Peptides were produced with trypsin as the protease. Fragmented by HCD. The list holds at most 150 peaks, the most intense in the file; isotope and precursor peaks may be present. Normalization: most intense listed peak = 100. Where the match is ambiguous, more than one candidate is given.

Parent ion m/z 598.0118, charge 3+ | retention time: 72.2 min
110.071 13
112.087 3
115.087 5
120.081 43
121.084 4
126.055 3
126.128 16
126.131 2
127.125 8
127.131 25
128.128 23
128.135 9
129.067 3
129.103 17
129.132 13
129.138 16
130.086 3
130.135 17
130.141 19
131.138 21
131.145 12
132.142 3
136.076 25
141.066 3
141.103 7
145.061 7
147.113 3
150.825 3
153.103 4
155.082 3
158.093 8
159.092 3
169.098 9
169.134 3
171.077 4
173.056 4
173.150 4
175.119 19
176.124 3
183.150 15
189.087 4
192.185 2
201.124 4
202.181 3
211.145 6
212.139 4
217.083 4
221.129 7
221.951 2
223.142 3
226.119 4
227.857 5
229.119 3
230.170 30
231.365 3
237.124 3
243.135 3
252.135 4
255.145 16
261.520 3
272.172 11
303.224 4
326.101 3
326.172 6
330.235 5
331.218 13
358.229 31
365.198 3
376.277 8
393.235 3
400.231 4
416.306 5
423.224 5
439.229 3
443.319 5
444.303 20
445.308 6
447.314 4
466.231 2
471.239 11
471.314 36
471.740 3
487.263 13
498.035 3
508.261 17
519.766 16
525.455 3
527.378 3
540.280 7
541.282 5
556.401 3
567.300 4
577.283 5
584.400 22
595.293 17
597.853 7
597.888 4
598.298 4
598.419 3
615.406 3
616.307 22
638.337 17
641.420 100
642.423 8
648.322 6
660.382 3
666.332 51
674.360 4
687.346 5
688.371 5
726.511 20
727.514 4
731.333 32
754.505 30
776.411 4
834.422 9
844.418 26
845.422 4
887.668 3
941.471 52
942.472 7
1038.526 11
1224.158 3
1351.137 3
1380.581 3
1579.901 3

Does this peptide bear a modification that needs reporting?
Affirmative: a TMT 6/10/11-plex tag on the N-terminus.

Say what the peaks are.
175.119 (y1 +R), 272.172 (y2 +P), 400.231 (y3 +Q), 487.263 (y4 +S), 616.307 (y5 +E), 731.333 (y6 +D), 844.418 (y7 +L), 941.471 (y8 +P), 471.239 (y8^2), 1038.526 (y9 +P), 519.766 (y9^2), 358.229 (b1 +(+229.16)-Q), 471.314 (b2 +L), 584.400 (b3 +L), 641.420 (b4 +G), 754.505 (b5 +L), 158.093 (y1-17), 255.145 (y2-17), 567.300 (y10-18^2), 330.235 (a1), 443.319 (a2), 556.401 (a3), 726.511 (a5), 183.150 (internal-LP-28), 189.087 (internal-ES-28), 201.124 (internal-LD-28), 211.145 (internal-LP), 217.083 (internal-ES), 226.119 (internal-QP), 229.119 (internal-LD), 326.172 (internal-PLD), 423.224 (internal-PPLD), 112.087 (imm. R-17), 230.170 (intact tag), 126.128 (reporter ion), 126.131 (reporter ion), 127.125 (reporter ion), 127.131 (reporter ion), 128.128 (reporter ion), 128.135 (reporter ion), 129.132 (reporter ion), 129.138 (reporter ion), 130.135 (reporter ion), 130.141 (reporter ion), 131.138 (reporter ion), 131.145 (reporter ion), 132.142 (reporter ion isotope), 176.124 (y1 isotope), 471.740 (y8^2 isotope), 642.423 (b4 isotope), 727.514 (a5 isotope), 845.422 (y7 isotope), 942.472 (y8 isotope)

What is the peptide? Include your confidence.
(+229.16)-QLLGLPPLDESQPR
Confidence in the match: secure, 99%
Runners-up: none found